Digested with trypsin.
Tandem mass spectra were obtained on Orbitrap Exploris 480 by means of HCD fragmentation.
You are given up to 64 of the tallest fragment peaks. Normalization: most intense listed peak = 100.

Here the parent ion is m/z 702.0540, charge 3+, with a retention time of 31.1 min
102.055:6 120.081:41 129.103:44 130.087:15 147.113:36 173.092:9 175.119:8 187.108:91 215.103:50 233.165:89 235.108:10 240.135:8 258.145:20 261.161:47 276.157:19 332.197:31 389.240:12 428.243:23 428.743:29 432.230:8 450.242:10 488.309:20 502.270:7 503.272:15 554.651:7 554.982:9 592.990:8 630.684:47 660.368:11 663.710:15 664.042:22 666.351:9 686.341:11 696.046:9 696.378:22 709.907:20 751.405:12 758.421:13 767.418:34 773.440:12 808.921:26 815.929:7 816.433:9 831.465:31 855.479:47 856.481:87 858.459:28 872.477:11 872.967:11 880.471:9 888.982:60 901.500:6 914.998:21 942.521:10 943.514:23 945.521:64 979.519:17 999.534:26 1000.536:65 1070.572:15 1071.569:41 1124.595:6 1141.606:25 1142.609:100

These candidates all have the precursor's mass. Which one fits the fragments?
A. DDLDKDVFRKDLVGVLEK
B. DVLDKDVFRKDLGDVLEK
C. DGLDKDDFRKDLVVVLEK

Candidate B: DVLDKDVFRKDLGDVLEK. Counting the matched b and y ions gives 8 for A, 18 for B and 8 for C.

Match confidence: confident, 99%
Fragment annotation:
187.108  a2
945.521  y16^2
888.982  y15^2
215.103  b2
630.684  y16^3
129.103  y1-H2O
120.081  immonium F
147.113  y1
767.418  y13^2
831.465  y14^2
858.459  b15^2
999.534  y9-NH3
808.921  b14^2
664.042  y17^3 M+1
696.378  precursor-NH3^3
914.998  b16^2
488.309  y4
709.907  y12^2
258.145  y2-H2O
276.157  y2
979.519  b17^2
130.087  y1-NH3
1070.572  b9-H2O
663.710  y17^3
758.421  y13-H2O^2
751.405  b13^2
773.440  y7
389.240  y3
686.341  b6
880.471  y15-NH3^2
666.351  b11^2
696.046  precursor-H2O^3
592.990  y15^3
102.055  immonium E